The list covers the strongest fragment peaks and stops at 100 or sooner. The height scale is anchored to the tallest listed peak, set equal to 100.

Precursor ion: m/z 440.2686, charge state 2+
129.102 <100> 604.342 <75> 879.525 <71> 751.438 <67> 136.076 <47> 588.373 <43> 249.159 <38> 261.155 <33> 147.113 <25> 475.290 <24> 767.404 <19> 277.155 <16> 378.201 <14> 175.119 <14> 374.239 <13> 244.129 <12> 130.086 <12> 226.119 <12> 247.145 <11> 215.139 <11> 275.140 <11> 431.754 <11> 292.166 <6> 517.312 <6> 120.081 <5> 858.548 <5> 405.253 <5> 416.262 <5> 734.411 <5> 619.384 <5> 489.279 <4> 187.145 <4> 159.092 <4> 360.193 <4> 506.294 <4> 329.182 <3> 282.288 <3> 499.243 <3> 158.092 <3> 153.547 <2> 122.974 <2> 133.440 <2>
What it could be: {"KYITLNK": "99%"}
Precursor error: +0.1 ppm
Explained intensity: 68%
Backbone bonds with an ion: 6 of 6
Protein match: Spermine synthase (LOC113502268, A0A7E5WHD9)
Location: 105-111
Organism: Trichoplusia ni
Order not shown by the fragments: none
Labelled peaks: 129.102 [y1-H2O+], 751.438 [y6+], 136.076 [imm(Y)], 588.373 [y5+], 249.159 [int YI-CO], 261.155 [y2+], 147.113 [y1+], 475.290 [y4+], 277.155 [int YI], 378.201 [int YIT], 374.239 [y3+], 244.129 [y2-NH3+], 130.086 [y1-NH3+], 215.139 [int IT], 275.140 [b2-NH3+], 431.754 [prec-NH3++], 292.166 [b2+], 405.253 [b3+], 734.411 [y6-NH3+], 619.384 [b5+], 489.279 [b4-NH3+], 187.145 [int IT-CO], 360.193 [int YIT-H2O], 506.294 [b4+], 329.182 [int TLN]

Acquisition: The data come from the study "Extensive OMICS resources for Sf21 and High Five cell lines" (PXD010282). The study covers Spodoptera frugiperda and Trichoplusia ni. Conditions of this sample: strain: High Five; material: cells; extract: tryptic peptides, high pH reversed-phase prefractionated; method: MaxQuant Andromeda peak list, HCD FTMS. The protease used was trypsin. Processing: isotope clusters collapsed and converted to charge 1; other peaks left as measured.